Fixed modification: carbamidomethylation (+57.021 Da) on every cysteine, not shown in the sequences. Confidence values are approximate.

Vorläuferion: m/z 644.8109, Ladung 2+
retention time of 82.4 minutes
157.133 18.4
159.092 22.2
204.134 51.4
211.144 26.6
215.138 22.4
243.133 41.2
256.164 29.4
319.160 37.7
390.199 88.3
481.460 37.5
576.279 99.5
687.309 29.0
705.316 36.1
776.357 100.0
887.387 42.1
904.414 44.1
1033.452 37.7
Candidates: {"AALEQAEWADGK": "99%"}
Elemental formula: C56H85N15O20 | Calculated monoisotopic mass: 1287.6095 Da | Precursor mass error: -1.8 ppm | Matched intensity: 89% | Bonds covered: 8 of 11 | Protein match: PKHD-type hydroxylase PiuC (piuC, Q9HVQ7) | Protein positions: 19-30 | Organism: Pseudomonas aeruginosa | Stretches of unproven order: A1-L3, G11-K12
Matched peaks: 204.13 is y2 | 319.16 is y3 | 390.20 is y4 | 576.28 is y5 | 705.32 is y6 | 776.36 is y7 | 904.41 is y8 | 1033.45 is y9 | 256.16 is b3 | 687.31 is y6-H2O | 887.39 is y8-NH3 | 215.14 is LE-CO internal | 243.13 is LE internal | 159.09 is imm. W

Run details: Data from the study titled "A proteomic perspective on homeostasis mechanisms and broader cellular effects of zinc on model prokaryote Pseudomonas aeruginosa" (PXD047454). Organism of origin: Pseudomonas aeruginosa PAO1. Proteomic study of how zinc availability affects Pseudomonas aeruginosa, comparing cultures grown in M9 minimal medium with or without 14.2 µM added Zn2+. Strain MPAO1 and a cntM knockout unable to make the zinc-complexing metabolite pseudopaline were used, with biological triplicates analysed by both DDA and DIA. The sample: material: cells; medium: M9 minimal medium; time: 16 h (mid-log phase). Protein digestion was performed with trypsin. Instrument | Q Exactive.